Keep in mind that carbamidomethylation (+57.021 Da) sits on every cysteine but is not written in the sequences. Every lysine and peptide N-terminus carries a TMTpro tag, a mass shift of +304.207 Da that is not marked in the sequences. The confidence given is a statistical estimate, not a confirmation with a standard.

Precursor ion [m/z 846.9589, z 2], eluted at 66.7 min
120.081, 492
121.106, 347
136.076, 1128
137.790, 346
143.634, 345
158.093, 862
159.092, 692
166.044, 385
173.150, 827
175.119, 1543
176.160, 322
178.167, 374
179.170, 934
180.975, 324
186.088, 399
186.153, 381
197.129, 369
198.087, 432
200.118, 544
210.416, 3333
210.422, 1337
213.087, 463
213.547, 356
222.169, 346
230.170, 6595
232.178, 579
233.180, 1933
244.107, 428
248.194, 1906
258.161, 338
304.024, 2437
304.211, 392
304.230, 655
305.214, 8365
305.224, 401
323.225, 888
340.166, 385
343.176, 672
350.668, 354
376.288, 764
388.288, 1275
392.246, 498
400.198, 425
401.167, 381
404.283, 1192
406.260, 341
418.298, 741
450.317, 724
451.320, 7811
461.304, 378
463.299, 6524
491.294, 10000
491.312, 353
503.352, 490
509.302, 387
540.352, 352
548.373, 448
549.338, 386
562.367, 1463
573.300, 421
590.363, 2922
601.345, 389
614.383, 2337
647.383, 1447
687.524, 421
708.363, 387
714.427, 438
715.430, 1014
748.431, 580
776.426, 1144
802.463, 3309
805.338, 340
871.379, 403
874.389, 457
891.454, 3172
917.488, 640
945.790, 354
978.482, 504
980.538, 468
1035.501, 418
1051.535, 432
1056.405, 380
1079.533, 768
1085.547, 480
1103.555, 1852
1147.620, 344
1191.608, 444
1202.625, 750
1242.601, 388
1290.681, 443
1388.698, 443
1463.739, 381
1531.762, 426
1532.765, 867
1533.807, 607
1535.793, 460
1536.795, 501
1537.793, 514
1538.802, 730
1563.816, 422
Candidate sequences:
#1 WVGEDSTYK (prob. 99%)
Mass error: +1.0 ppm
Matched intensity: 52%
Cleavages seen: 8 of 8
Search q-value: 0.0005
Ions assigned: 136.076 is imm(Y), 159.092 is imm(W), 305.214 is whole tag, 401.167 is internal VGED, 451.320 is y1, 463.299 is a1, 491.294 is b1, 562.367 is a2, 590.363 is b2, 614.383 is y2, 647.383 is b3, 715.430 is y3, 748.431 is a4, 776.426 is b4, 802.463 is y4, 891.454 is b5, 917.488 is y5, 978.482 is b6, 1051.535 is a7, 1079.533 is b7, 1085.547 is y7-18, 1103.555 is y7, 1202.625 is y8, 1242.601 is b8

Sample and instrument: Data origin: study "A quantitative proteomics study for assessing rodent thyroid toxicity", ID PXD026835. Species sampled: Rattus norvegicus. Sample details: strain: Wistar (RjHan:WI), male; material: liver; fraction: 1. Proteolytic enzyme: trypsin. Spectra were recorded on Q Exactive HF using HCD fragmentation.